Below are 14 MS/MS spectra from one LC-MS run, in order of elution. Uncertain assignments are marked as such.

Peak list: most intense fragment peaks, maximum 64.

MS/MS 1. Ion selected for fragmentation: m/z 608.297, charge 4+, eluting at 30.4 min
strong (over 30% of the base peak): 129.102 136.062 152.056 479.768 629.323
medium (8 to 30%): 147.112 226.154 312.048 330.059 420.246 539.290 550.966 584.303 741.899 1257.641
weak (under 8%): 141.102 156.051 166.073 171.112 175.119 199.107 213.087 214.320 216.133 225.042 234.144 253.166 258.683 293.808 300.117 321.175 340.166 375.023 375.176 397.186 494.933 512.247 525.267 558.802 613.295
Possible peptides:
#1 TPDGNKS(+79.97)PAPKPSDLRPGDVSSK (90%)
Explained intensity: 63%
From protein: Caldesmon (CALD1, Q05682)
Location: 753-775
Labelled peaks: 479.77 is y(9)++; 629.32 is y(12)++; 129.10 is y(1)-H2O+; 226.15 is int. PK; 741.90 is y(14)++; 1257.64 is y(12)+; 550.97 is y(16)+++; 420.25 is y(4)+; 147.11 is y(1)+; 613.30 is b(6)+; 512.25 is int. PDGNK; 171.11 is a(2)+; 525.27 is int. PKPSD; 234.14 is y(2)+; 494.93 is y(14)+++; 300.12 is int. PSD; 321.18 is y(3)+; 199.11 is b(2)+; 213.09 is int. PD; 216.13 is y(2)-H2O+

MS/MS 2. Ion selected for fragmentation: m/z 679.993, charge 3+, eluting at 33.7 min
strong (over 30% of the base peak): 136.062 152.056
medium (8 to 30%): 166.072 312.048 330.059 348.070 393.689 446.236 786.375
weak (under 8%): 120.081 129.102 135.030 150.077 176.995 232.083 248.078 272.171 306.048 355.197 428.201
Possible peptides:
#1 KPEKPLFSSAS(+79.97)PQDSSPR (80%)
#2 other (20%)
Labelled peaks: 393.69 is y(7)++; 446.24 is y(4)+; 786.38 is y(7)+; 428.20 is y(8)-H3PO4++; 355.20 is b(3)+; 120.08 is F immonium; 272.17 is y(2)+

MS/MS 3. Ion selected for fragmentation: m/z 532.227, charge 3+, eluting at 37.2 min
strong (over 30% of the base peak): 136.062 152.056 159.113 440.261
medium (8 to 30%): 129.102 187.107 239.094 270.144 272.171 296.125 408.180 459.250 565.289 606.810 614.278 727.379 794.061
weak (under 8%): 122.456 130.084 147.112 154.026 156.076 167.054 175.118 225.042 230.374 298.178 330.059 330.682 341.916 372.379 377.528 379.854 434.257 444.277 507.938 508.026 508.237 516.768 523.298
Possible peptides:
#1 SVT(+79.97)PDSLGHT(+79.97)PPAR (90%)
#2 S(+79.97)VTPDSLGHT(+79.97)PPAR (10%)
Positional isomers that this scan does not fully resolve.
Explained intensity: 48%
From protein: Insulin receptor substrate 1 (IRS1, P35568)
Location: 444-457
Labelled peaks for the first candidate: 440.26 is y(4)+; 159.11 is a(2)+; 565.29 is y(11)-H3PO4++; 187.11 is b(2)+; 270.14 is b(3)-H3PO4+; 459.25 is y(9)-H3PO4++; 408.18 is y(7)++; 614.28 is y(11)++; 330.68 is y(6)-H3PO4++; 508.24 is y(9)++; 523.30 is y(5)-H3PO4+; 175.12 is y(1)+; 516.77 is y(10)-H3PO4++

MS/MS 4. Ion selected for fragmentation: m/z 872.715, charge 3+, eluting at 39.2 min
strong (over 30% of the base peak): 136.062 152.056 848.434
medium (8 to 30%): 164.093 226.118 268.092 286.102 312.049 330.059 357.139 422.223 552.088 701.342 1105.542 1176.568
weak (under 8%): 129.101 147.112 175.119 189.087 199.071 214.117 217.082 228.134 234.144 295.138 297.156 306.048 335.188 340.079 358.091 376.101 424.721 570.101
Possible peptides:
#1 DTSATSQSVNGS(+79.97)PQAEQPSLESTSK (35%)
#2 DTS(+79.97)ATSQSVNGSPQAEQPSLESTSK (20%)
#3 DTSATSQS(+79.97)VNGSPQAEQPSLESTSK (15%)
#4 DTSATS(+79.97)QSVNGSPQAEQPSLESTSK (15%)
#5 other (15%)
Positional isomers that this scan does not fully resolve.
Labelled peaks for the first candidate: 848.43 is y(8)+; 286.10 is b(3)-H2O+; 1176.57 is y(11)+; 1105.54 is y(10)+; 422.22 is y(4)+; 701.34 is y(13)++; 357.14 is b(4)-H2O+; 226.12 is int. PQ; 217.08 is b(2)+; 424.72 is y(8)++; 189.09 is a(2)+; 199.07 is b(2)-H2O+; 129.10 is y(1)-H2O+; 234.14 is y(2)+; 297.16 is int. PQA; 335.19 is y(3)+; 147.11 is y(1)+; 214.12 is int. VN

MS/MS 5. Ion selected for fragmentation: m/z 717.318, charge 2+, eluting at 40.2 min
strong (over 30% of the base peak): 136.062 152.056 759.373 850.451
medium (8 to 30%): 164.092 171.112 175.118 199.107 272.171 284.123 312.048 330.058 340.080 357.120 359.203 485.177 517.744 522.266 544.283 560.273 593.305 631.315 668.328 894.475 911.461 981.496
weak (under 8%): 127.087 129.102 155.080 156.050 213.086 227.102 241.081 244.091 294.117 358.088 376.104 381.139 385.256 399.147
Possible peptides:
#1 TPS(+79.97)SSSTLAYSPR (55%)
#2 TPSS(+79.97)SSTLAYSPR (35%)
#3 T(+79.97)PSSSSTLAYSPR (5%)
Positional isomers that this scan does not fully resolve.
From protein: E3 ubiquitin-protein ligase TRAF7 (TRAF7, Q6Q0C0)
Location: 59-71
Labelled peaks for the first candidate: 668.33 is precursor-H3PO4++; 593.31 is y(5)+; 981.50 is y(9)+; 199.11 is b(2)+; 359.20 is y(3)+; 522.27 is y(4)+; 171.11 is a(2)+; 175.12 is y(1)+; 272.17 is y(2)+

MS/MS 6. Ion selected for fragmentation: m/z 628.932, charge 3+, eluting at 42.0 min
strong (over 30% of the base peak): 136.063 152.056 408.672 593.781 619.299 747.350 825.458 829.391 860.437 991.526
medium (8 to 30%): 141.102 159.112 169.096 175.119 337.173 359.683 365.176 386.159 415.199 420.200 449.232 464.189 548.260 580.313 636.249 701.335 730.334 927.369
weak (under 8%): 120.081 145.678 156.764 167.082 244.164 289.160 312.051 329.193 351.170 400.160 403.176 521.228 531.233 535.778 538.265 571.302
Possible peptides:
#1 S(+79.97)VSRGS(+79.97)YQLQAQMNR (45%)
#2 S(+79.97)VS(+79.97)RGSYQLQAQMNR (25%)
#3 S(+79.97)VSRGSY(+79.97)QLQAQMNR (15%)
#4 SVS(+79.97)RGS(+79.97)YQLQAQMNR (10%)
Positional isomers that this scan does not fully resolve.
From protein: WD repeat-containing protein 13 (WDR13, Q9H1Z4)
Location: 111-125
Labelled peaks for the first candidate: 619.30 is y(5)+; 747.35 is y(6)+; 860.44 is y(7)+; 927.37 is b(8)-H3PO4+; 548.26 is y(4)+; 730.33 is y(6)-NH3+; 420.20 is y(3)+; 169.10 is b(2)-H3PO4+; 175.12 is y(1)+; 464.19 is b(8)-H3PO4++; 636.25 is b(6)-H3PO4+; 531.23 is y(4)-NH3+; 403.18 is y(3)-NH3+; 289.16 is y(2)+; 400.16 is b(7)-H3PO4++

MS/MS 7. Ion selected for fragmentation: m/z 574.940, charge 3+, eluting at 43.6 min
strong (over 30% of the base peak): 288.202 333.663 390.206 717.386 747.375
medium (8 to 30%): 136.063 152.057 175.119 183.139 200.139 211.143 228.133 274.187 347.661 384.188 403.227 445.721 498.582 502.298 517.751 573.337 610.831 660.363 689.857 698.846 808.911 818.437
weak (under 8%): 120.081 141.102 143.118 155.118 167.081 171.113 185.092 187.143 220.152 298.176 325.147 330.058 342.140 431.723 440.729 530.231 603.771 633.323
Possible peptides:
#1 LPSGSGAAS(+79.97)PTGSAVDIR (90%)
#2 LPSGS(+79.97)GAASPTGSAVDIR (5%)
Positional isomers that this scan does not fully resolve.
Explained intensity: 38%
From protein: Neuroblast differentiation-associated protein AHNAK (AHNAK, Q09666)
Location: 208-225
Labelled peaks for the first candidate: 288.20 is y(2)+; 717.39 is y(7)+; 175.12 is y(1)+; 573.34 is y(5)+; 818.44 is y(8)+; 403.23 is y(3)+; 660.36 is y(6)+; 211.14 is b(2)+; 502.30 is y(4)+; 603.77 is y(12)-H2O++; 298.18 is b(3)+

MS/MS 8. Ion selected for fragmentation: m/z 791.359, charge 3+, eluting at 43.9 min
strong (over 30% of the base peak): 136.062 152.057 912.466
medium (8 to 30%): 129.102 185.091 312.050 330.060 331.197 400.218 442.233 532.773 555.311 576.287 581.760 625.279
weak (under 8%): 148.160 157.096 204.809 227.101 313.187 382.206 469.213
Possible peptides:
#1 SPEKIEEVLSPEGS(+79.97)PSKS(+79.97)PSK (60%)
#2 SPEKIEEVLSPEGSPS(+79.97)KS(+79.97)PSK (15%)
#3 SPEKIEEVLS(+79.97)PEGSPSKS(+79.97)PSK (10%)
#4 other (15%)
Positional isomers that this scan does not fully resolve.
From protein: Gamma-adducin (ADD3, Q9UEY8)
Location: 664-684
Labelled peaks for the first candidate: 912.47 is b(8)+; 581.76 is y(11)-H3PO4++; 400.22 is y(4)-H3PO4+; 625.28 is y(12)-H3PO4++; 442.23 is b(4)+; 331.20 is y(3)+; 555.31 is b(5)+; 185.09 is b(2)+; 129.10 is y(1)-H2O+; 313.19 is y(3)-H2O+; 157.10 is a(2)+; 227.10 is int. PE

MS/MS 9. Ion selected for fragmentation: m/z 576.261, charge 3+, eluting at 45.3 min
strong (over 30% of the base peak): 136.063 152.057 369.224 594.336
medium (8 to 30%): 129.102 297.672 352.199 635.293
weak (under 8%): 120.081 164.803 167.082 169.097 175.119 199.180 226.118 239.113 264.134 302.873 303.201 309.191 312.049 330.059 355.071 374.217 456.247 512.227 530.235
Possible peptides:
#1 GGS(+79.97)PPWAANSQPQPPR (80%)
#2 GGSPPWAANS(+79.97)QPQPPR (10%)
Positional isomers that this scan does not fully resolve.
From protein: Myosin light chain kinase, smooth muscle (MYLK, Q15746)
Location: 303-318
Labelled peaks for the first candidate: 594.34 is y(5)+; 369.22 is y(3)+; 635.29 is b(7)-H3PO4+; 352.20 is y(3)-NH3+; 297.67 is y(5)++; 226.12 is int. QP; 175.12 is y(1)+

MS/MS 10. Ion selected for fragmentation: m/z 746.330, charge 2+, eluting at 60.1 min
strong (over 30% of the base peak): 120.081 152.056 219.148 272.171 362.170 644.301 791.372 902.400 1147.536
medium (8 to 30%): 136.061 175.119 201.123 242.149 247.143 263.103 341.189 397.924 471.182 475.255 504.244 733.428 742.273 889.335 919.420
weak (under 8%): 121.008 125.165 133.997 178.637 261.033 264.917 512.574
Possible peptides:
#1 VFDLQFSTDS(+79.97)PR (98%)
Explained intensity: 76%
From protein: Condensin complex subunit 2 (NCAPH, Q15003)
Location: 72-83
Labelled peaks: 362.17 is b(3)+; 272.17 is y(2)+; 791.37 is y(7)-H3PO4+; 219.15 is a(2)+; 120.08 is F immonium; 1147.54 is y(10)-H3PO4+; 644.30 is y(6)-H3PO4+; 919.42 is y(8)-H3PO4+; 247.14 is b(2)+; 742.27 is y(6)+; 889.34 is y(7)+; 242.15 is int. LQ; 175.12 is y(1)+; 263.10 is int. FD; 341.19 is y(3)-H3PO4+; 475.26 is b(4)+; 504.24 is int. FDLQ

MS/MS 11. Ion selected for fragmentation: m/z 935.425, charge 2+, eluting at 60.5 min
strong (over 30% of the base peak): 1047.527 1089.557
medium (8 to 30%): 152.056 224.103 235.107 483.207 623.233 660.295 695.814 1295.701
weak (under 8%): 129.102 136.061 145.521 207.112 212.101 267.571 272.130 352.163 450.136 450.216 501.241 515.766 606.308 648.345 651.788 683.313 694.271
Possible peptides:
#1 S(+79.97)PGQMTVPLC(+57.02)IGVSTDK (90%)
Explained intensity: 44%
From protein: Holliday junction recognition protein (HJURP, Q8NCD3)
Location: 595-611
Labelled peaks: 1089.56 is y(10)+; 224.10 is b(3)-H3PO4+; 483.21 is b(5)-H3PO4+; 683.31 is b(7)-H3PO4+; 450.22 is y(4)+; 352.16 is b(4)-H3PO4+; 450.14 is b(4)+; 606.31 is y(6)+; 129.10 is y(1)-H2O+

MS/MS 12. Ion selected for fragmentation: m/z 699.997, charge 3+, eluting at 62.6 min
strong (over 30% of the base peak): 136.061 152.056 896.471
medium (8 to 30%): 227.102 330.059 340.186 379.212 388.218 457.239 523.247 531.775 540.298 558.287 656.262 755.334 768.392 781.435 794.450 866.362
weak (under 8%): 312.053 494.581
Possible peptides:
#1 IPEISIQDM(+15.99)TAQVTS(+79.97)PSGK (85%)
#2 other (15%)
Explained intensity: 46%
From protein: Filamin-A (FLNA, P21333)
Location: 2166-2184
Labelled peaks: 896.47 is b(8)+; 558.29 is y(6)-H3PO4+; 340.19 is b(3)+; 866.36 is y(8)-NH3+; 388.22 is y(4)+; 755.33 is y(7)+; 656.26 is y(6)+; 457.24 is y(5)-H3PO4+; 781.44 is b(7)+; 540.30 is b(5)+; 227.10 is int. PE

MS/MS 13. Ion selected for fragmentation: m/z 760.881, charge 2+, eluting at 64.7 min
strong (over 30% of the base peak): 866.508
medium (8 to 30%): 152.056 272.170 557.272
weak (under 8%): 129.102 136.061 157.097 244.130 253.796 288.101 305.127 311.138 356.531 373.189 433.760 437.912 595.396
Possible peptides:
#1 GVSMS(+79.97)LPSSPLLPR (85%)
#2 other (15%)
Explained intensity: 78%
From protein: Protein TANC1 (TANC1, Q9C0D5)
Location: 59-72
Labelled peaks: 866.51 is y(8)+; 272.17 is y(2)+; 557.27 is b(6)-H3PO4+; 595.40 is y(5)+; 129.10 is a(2)+; 433.76 is y(8)++; 157.10 is b(2)+; 244.13 is b(3)+

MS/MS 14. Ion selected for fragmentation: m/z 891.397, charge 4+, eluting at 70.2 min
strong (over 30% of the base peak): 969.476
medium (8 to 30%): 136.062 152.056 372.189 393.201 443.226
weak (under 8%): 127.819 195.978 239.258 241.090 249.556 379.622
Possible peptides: unidentified

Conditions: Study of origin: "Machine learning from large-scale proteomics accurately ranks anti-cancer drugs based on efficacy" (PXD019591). The sample comes from Homo sapiens. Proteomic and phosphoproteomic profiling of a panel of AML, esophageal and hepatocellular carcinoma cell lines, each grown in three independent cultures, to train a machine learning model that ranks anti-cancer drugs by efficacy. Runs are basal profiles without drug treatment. Recorded for this sample: material: cancer cell line. The enzyme used for digestion was trypsin. Note that the instrument was Q Exactive Plus.